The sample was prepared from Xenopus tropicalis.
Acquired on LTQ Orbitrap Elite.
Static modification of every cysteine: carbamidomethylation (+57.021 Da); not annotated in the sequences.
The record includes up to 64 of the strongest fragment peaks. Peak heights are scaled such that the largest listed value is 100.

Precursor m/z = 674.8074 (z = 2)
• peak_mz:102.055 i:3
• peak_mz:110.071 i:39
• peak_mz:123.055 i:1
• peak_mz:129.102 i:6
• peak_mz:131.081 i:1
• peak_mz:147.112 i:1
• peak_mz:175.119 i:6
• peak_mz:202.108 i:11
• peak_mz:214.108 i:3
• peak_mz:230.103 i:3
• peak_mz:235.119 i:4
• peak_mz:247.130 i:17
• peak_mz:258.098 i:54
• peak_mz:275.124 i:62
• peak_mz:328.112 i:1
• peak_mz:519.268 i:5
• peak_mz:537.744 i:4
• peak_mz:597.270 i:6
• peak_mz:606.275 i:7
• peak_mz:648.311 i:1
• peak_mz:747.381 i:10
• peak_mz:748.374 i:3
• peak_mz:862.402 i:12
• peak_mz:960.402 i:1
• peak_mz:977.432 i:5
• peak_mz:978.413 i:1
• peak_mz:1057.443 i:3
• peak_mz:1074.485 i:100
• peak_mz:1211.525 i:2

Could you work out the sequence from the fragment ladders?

For the precursor at m/z 674.8074 in charge state 2+, the neutral mass is 1347.600 Da.

y ladder from the C-terminus, baseline water + proton = 19.018:
y1 175.119: +156.101 = R
y ion 519.268: +344.149 = an open gap
y ion 648.311: +129.043 = E
y ion 747.381: +99.070 = V
y ion 862.402: +115.021 = D
y ion 977.432: +115.030 = D
y ion 1074.485: +97.053 = P
Remaining mass between the last y ion and MH+: 274.12 = perhaps H + H

That gives <gap 274.12>PDDVE<gap 344.149>R; these steps do not settle the rest.

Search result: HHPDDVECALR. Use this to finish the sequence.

- HH: calculated 274.118, observed 274.12
- C[+57.0215]AL: calculated 344.152, observed 344.149
Peptide mass: 1347.599 Da (calculated).

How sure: 99%
Fragment assignments: {"imm(E)": 102.06, "imm(H)": 110.07, "y1": 175.12, "int(HP)": 235.12, "a2": 247.13, "b2": 275.12, "int(PDD)": 328.11, "y4": 519.27, "y9^2": 537.74, "y10-18^2": 597.27, "y10^2": 606.28, "y5": 648.31, "y6": 747.38, "y6 iso1": 748.37, "y7": 862.40, "y8-17": 960.40, "y8": 977.43, "y9": 1074.49}